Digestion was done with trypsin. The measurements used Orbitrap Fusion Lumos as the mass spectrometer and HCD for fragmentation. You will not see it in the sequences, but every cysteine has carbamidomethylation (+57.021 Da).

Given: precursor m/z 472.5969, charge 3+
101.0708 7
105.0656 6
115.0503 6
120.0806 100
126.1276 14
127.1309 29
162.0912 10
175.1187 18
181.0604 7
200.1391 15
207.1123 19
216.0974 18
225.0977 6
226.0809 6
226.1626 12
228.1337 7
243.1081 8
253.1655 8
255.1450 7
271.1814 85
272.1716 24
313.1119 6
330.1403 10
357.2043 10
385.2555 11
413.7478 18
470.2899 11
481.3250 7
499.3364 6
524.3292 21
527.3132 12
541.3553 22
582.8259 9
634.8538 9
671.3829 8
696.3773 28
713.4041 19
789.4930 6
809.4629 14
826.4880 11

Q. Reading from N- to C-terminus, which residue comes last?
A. Arginine, symbol R.

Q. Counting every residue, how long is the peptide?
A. 12 amino acid residues.

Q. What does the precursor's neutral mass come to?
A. 1414.769 Da, obtained as 3 × (m/z − 1.00728).

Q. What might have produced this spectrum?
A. FSQNLIGDLRPR (99%)

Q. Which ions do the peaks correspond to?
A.
y(1) 175.12
y(2) 272.17
y(4) 541.36
y(4)(2+) 271.18
y(6) 713.40
y(6)(2+) 357.20
y(7) 826.49
y(7)(2+) 413.75
y(8)(2+) 470.29
y(9)(2+) 527.31
y(11)(2+) 634.85
y(2)-NH3 255.15
y(4)-NH3 524.33
y(6)-NH3 696.38
y(7)-NH3 809.46
y(10)-NH3(2+) 582.83
a(2) 207.11
int. NL-CO 200.14
int. SQ 216.10
int. NL 228.13
int. QN 243.11
int. SQN 330.14
imm Q 101.07
imm F 120.08

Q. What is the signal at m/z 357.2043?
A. m/z 357.2043 is identified as y(6)(2+), representing the last 6 residues (GDLRPR), charge 2+.

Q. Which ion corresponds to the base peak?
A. Ion: imm F. m/z: 120.0806. Corresponds to the immonium ion of phenylalanine.

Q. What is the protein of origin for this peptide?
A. Methionine--tRNA ligase (metG, A0AA45LD24), residues 217 to 228.